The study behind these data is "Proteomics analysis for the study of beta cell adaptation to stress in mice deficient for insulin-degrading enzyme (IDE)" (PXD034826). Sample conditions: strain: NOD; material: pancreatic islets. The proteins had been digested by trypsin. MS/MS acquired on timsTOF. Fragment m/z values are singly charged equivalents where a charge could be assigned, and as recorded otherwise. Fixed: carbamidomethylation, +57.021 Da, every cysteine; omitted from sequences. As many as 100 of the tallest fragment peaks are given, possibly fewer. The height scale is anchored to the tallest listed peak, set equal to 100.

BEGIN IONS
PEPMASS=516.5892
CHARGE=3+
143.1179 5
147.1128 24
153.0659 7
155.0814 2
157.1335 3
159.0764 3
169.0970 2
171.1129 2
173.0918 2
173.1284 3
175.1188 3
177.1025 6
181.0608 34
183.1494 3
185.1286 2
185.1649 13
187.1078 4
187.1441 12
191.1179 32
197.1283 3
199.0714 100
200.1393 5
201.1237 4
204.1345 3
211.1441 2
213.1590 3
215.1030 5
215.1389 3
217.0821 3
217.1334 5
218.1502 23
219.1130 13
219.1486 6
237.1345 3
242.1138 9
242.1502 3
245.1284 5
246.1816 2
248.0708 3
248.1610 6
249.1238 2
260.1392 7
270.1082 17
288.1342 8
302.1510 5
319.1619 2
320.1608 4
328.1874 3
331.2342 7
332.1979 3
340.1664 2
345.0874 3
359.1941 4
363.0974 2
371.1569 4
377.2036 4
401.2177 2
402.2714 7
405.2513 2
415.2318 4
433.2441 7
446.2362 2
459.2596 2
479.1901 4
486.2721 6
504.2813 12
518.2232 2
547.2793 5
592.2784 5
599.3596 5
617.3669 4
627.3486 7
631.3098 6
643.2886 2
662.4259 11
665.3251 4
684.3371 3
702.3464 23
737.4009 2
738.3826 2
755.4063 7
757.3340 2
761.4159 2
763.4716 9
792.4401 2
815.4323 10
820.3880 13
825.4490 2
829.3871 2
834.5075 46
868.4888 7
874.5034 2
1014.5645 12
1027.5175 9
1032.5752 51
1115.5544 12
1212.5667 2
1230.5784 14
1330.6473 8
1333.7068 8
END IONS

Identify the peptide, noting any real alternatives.
AFVDSCLQLHETK (99%)

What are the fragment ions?
147.1128 y1, 191.1179 a2, 219.1130 b2, 248.1610 y2, 249.1238 y4-NH3(2+), 359.1941 y3-H2O, 377.2036 y3, 627.3486 y5, 665.3251 y11(2+), 737.4009 y6-H2O, 738.3826 y6-NH3, 755.4063 y6, 868.4888 y7, 1115.5544 y9, 1212.5667 y10-H2O, 1230.5784 y10

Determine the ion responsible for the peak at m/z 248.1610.
The annotation at m/z 248.1610 is y2, which stands for the last 2 residues (TK), charge 1+.

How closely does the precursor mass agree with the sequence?
Theoretical m/z = 516.5889, thus error = +0.5 ppm.

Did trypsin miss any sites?
None.